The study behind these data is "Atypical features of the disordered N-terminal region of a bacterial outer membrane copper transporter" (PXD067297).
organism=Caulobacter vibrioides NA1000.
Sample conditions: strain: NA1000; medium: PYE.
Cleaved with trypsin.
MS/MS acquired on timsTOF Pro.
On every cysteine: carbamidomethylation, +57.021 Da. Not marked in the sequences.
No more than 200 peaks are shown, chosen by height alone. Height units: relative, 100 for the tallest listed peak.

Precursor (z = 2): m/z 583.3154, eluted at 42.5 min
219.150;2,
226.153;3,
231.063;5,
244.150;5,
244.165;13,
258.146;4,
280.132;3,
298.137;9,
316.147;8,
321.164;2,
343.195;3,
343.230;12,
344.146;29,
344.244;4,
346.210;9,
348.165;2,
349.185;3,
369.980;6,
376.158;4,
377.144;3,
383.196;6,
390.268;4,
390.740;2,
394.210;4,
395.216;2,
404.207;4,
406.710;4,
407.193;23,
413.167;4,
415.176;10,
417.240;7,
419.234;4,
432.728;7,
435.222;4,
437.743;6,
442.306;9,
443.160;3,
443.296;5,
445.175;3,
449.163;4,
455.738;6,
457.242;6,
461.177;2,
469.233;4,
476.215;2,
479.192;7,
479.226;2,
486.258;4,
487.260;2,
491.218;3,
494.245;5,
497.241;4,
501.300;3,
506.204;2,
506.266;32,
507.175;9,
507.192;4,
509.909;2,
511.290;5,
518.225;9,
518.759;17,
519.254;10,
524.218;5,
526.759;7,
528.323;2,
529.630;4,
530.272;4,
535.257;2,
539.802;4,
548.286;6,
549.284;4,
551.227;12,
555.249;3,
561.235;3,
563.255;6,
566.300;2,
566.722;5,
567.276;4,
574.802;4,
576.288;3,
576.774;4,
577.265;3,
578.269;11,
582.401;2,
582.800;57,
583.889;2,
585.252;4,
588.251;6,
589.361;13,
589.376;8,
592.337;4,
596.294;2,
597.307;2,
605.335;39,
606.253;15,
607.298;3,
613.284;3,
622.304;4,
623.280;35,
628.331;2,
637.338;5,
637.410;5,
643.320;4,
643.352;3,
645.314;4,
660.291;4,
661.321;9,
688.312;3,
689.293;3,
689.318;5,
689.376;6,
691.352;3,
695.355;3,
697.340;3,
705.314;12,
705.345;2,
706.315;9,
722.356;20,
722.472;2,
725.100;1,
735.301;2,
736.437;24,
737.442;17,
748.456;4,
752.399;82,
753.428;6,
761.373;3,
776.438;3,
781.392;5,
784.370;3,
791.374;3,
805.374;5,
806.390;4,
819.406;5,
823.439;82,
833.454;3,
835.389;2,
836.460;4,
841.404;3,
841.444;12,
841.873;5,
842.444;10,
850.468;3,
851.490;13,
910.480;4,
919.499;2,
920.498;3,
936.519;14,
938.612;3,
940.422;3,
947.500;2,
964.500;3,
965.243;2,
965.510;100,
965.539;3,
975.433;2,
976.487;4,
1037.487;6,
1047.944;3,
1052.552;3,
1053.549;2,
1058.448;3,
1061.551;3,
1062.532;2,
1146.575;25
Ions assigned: y8 965.51, y6 736.44, y6 13C 737.44, y2 244.17, y3 343.23, b3-H2O 298.14, y4 442.31, y5 589.38, b3 316.15, b7-H2O 805.37, b4-NH3 413.17, p-NH3(2+) 574.80, y9(2+) 539.80, b5 577.27, y7 850.47, y9-NH3 1061.55, y7-NH3 833.45
Peptide matches: {"SIN(+0.98)NFFVVPK": "85%", "SINN(+0.98)FFVVPK": "10%"}
The fragments leave the site open.
Chemical formula: C56H84N12O15
Backbone bonds with an ion: 8 of 9
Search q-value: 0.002
Protein: Aspartyl/glutamyl-tRNA(Asn/Gln) amidotransferase subunit C (gatC, B8GZJ6)
Location: 83-92
Organism: Caulobacter vibrioides
Order not shown by the fragments: P9-K10